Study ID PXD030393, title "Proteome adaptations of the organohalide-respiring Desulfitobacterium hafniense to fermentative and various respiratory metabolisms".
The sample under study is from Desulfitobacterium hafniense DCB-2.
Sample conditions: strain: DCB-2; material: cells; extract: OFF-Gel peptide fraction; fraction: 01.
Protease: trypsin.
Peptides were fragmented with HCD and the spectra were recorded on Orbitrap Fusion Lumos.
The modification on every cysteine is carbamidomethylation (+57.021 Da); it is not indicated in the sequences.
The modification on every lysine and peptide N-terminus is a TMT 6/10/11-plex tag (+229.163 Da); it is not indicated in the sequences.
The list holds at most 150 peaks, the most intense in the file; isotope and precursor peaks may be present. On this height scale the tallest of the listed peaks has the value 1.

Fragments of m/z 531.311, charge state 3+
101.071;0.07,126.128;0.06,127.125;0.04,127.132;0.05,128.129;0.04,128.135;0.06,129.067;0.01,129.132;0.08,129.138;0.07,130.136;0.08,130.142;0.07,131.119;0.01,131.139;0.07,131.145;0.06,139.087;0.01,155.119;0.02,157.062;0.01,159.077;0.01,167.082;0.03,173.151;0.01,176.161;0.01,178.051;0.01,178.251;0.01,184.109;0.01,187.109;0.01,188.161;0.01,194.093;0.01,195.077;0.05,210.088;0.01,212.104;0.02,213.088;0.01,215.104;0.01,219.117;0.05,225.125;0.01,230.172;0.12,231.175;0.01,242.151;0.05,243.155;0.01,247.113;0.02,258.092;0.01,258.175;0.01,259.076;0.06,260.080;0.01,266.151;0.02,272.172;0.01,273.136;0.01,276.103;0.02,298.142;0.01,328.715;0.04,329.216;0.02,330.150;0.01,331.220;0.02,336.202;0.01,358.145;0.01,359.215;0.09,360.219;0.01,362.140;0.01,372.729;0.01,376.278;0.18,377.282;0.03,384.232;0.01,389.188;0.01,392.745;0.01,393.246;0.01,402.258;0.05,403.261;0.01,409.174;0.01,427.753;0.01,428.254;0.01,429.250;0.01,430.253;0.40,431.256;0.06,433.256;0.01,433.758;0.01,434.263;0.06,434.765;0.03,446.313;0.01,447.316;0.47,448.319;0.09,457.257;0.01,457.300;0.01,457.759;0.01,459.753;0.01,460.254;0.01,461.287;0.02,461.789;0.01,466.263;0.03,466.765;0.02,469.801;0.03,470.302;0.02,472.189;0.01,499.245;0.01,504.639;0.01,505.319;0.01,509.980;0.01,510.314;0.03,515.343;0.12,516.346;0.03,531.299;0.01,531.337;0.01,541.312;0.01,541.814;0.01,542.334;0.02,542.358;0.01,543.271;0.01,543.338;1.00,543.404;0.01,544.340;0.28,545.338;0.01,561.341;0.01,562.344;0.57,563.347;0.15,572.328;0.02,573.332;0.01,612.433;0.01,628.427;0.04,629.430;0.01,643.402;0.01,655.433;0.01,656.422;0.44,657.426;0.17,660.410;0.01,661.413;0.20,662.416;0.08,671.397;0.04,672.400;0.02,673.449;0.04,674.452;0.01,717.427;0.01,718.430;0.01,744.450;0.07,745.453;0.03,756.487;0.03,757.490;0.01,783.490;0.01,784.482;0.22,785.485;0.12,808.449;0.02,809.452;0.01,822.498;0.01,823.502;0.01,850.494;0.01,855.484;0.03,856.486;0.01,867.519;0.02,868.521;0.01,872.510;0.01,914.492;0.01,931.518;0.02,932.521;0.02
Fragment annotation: 376.278 = y_1 +K; 447.316 = y_2 +A; 562.344 = y_3 +D; 661.413 = y_4 +V; 808.449 = y_5 +M(ox); 359.215 = b_1 +E; 430.253 = b_2 +A; 543.338 = b_3 +I; 656.422 = b_4 +I; 784.482 = b_5 +Q; 931.518 = b_6 +M(ox); 643.402 = y_4-18; 744.450 = y_5-64; 872.510 = y_6-64; 459.753 = y_6-18(2+); 867.519 = b_6-64; 914.492 = b_6-17; 331.220 = a_1; 402.258 = a_2; 515.343 = a_3; 628.427 = a_4; 756.487 = a_5; 509.980 = precursor-64(3+); 187.109 = VD-28 internal; 215.104 = VD internal; 219.117 = M(ox)V-28 internal; 242.151 = IQ internal; 247.113 = M(ox)V internal; 276.103 = QM(ox) internal; 362.140 = M(ox)VD internal; 389.188 = IQM(ox) internal; 101.071 = imm(Q); 230.172 = whole tag; 126.128 = reporter ion; 127.125 = reporter ion; 127.132 = reporter ion; 128.129 = reporter ion; 128.135 = reporter ion; 129.132 = reporter ion; 129.138 = reporter ion; 130.136 = reporter ion; 130.142 = reporter ion; 131.139 = reporter ion; 131.145 = reporter ion; 231.175 = whole tag M+1; 243.155 = IQ internal M+1; 360.219 = b_1 M+1; 377.282 = y_1 M+1; 403.261 = a_2 M+1; 431.256 = b_2 M+1; 448.319 = y_2 M+1; 460.254 = y_6-18(2+) M+1; 516.346 = a_3 M+1; 544.340 = b_3 M+1; 563.347 = y_3 M+1; 629.430 = a_4 M+1; 657.426 = b_4 M+1; 662.416 = y_4 M+1; 745.453 = y_5-64 M+1; 757.490 = a_5 M+1; 785.485 = b_5 M+1; 809.452 = y_5 M+1; 868.521 = b_6-64 M+1; 932.521 = b_6 M+1
Proposed sequence: EAIIQM(ox)VDAK
Estimated confidence: high, 99%
Could also be: none in contention
Elemental formula: C64[13C]8H124N14[15N]2O21S; Theoretical neutral mass: 1590.9057 Da; Intensity explained: 84%; Cleavages seen: 9 of 9; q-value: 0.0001; Source protein: CTP synthase (pyrG, Q24MK9); Taxon: Desulfitobacterium hafniense; Order not shown by the fragments: none